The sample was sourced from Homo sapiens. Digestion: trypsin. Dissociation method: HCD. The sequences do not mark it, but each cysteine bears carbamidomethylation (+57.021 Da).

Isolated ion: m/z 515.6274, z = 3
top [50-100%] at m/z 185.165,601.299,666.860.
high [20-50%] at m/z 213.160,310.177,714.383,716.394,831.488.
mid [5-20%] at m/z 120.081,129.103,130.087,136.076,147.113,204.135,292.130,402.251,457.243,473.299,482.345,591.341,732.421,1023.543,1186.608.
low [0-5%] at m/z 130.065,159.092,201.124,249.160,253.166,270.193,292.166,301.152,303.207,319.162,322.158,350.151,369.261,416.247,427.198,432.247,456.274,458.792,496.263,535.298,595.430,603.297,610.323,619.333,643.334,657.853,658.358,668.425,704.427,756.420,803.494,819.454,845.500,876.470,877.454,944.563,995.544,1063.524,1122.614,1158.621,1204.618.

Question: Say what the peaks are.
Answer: [(147.113, "y1+"), (310.177, "y2+"), (457.243, "y3+"), (601.299, "y5+"), (301.152, "y5++"), (714.383, "y6+"), (877.454, "y7+"), (1063.524, "y8+"), (610.323, "y9++"), (666.860, "y10++"), (716.394, "y11++"), (213.160, "b2+"), (482.345, "b4+"), (668.425, "b5+"), (831.488, "b6+"), (416.247, "b6++"), (129.103, "y1-H2O+"), (130.087, "y1-NH3+"), (292.166, "y2-H2O+"), (657.853, "y10-H2O++"), (185.165, "a2+"), (803.494, "a6+"), (201.124, "int LS"), (270.193, "int LR"), (292.130, "int SGF"), (322.158, "int WY-CO"), (350.151, "int WY"), (369.261, "int VLR"), (456.274, "int LRW"), (619.333, "int LRWY"), (120.081, "imm. F"), (136.076, "imm. Y"), (159.092, "imm. W"), (658.358, "y10-H2O++ isotope")]

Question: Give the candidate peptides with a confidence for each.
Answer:
#1 LVLRWYLSGFYK - secure

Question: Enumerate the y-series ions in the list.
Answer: y1, y2, y3, y5, y6, y7, y8, y9, y10 and y11.

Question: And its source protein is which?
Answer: Oxysterol-binding protein-related protein 5 (OSBPL5, Q9H0X9), residues 428 to 439.

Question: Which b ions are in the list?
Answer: b2, b4, b5 and b6.

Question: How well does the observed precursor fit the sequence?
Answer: A theoretical m/z of 515.6257 puts the error at +3.4 ppm.